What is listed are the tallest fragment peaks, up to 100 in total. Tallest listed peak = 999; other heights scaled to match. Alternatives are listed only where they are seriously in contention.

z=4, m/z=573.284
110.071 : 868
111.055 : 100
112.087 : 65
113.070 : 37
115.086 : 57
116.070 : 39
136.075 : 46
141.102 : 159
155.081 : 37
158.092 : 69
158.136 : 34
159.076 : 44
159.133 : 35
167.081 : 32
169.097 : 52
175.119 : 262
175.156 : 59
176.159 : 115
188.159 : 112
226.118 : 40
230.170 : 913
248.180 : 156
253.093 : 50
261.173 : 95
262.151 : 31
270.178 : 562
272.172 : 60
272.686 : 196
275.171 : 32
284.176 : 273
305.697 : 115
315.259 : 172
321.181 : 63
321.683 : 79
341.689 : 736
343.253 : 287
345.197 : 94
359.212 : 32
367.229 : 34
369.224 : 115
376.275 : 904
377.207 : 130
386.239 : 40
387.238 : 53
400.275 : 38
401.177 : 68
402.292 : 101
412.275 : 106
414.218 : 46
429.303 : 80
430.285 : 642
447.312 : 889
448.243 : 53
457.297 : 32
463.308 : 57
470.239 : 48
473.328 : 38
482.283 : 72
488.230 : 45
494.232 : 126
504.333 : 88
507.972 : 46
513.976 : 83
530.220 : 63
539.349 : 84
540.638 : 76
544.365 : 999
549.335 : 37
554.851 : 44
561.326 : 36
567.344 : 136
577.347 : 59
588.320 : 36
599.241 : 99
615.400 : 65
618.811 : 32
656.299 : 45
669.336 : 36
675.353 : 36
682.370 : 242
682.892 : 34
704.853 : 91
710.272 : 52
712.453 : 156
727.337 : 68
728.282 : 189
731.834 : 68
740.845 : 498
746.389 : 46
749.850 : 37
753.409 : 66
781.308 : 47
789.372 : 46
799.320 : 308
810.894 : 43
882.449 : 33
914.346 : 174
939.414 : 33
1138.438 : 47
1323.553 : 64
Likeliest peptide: [TMT6plex]-LSHDAES[Phospho]EREDPAPAK[TMT6plex]
Confidence: secure, 99%
Also possible: nothing close
Formula: C88[13C]8H155N24[15N]2O36P
Calculated monoisotopic mass: 2289.1044 Da
Share of listed intensity explained: 64%
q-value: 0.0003
Source protein: Ras-responsive element-binding protein 1 (RREB1, Q92766)
Location: 174-189
Organism: Homo sapiens
Measured neutral mass: 2289.107 Da
Residues whose order the peaks leave open: S7-D11
Peak labels: immonium H (110.071) | immonium R-NH3 (112.087) | PA-CO internal (141.102) | PA internal (169.097) | tag ion (230.170) | HD internal (253.093) | y3++ (272.686) | b3-H2O++ (275.171) | b3++ (284.176) | a1 (315.259) | b4++ (341.689) | b1 (343.253) | y1 (376.275) | b5++ (377.207) | RED internal (401.177) | a2 (402.292) | b2-H2O (412.275) | y2-H2O (429.303) | b2 (430.285) | y2 (447.312) | ERED internal (530.220) | a3 (539.349) | y3 (544.365) | b3-H2O (549.335) | b3 (567.344) | y4 (615.400) | b9-H3PO4++ (618.811) | b4 (682.370) | y5 (712.453) | b11-H3PO4++ (740.845) | b5 (753.409) | b12-H3PO4++ (789.372) | b6 (882.449)

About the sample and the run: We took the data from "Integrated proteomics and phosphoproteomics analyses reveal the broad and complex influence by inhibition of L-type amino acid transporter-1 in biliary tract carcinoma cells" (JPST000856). The material is from Homo sapiens. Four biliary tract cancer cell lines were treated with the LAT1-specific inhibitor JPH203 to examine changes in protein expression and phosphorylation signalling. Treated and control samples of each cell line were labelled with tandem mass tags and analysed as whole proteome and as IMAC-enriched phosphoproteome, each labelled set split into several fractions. Proteins were subjected to digestion with trypsin. Instrument: Q Exactive.